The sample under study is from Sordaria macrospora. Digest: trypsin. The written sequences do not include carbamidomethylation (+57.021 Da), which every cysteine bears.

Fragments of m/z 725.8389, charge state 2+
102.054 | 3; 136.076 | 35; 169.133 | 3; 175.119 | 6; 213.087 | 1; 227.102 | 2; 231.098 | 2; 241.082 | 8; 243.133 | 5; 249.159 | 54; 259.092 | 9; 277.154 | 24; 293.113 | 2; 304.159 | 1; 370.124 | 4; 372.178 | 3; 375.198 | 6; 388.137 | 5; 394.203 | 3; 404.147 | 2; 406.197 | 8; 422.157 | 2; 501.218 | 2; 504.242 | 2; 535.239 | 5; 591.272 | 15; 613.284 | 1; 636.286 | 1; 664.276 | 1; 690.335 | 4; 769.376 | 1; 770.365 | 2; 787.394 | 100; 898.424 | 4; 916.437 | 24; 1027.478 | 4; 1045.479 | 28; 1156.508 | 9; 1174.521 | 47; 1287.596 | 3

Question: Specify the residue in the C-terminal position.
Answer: Arginine (R)

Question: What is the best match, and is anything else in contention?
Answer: YLEEEPVSEAER [confident, 99%]

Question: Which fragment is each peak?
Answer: 102.05 is immonium E, 136.08 is immonium Y, 175.12 is y1, 227.10 is internal EP, 231.10 is internal EE-28, 241.08 is internal EE-18, 243.13 is internal LE, 249.16 is a2, 259.09 is internal EE, 277.15 is b2, 304.16 is y2, 370.12 is internal EEE-18, 372.18 is internal LEE, 375.20 is y3, 388.14 is internal EEE, 394.20 is y7^2, 406.20 is b3, 501.22 is internal LEEE, 504.24 is y4, 535.24 is b4, 591.27 is y5, 613.28 is internal PVSEAE, 636.29 is a5, 664.28 is b5, 690.34 is y6, 769.38 is y7-18, 770.37 is y7-17, 787.39 is y7, 898.42 is y8-18, 916.44 is y8, 1045.48 is y9, 1156.51 is y10-18, 1174.52 is y10, 1287.60 is y11

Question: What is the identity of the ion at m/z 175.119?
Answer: The m/z 175.119 peak is y1, meaning the last residue (R), charge 1+.

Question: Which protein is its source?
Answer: Plasma membrane channel protein (SMACR_00943, A0A8S8ZTD7), residues 111 to 122.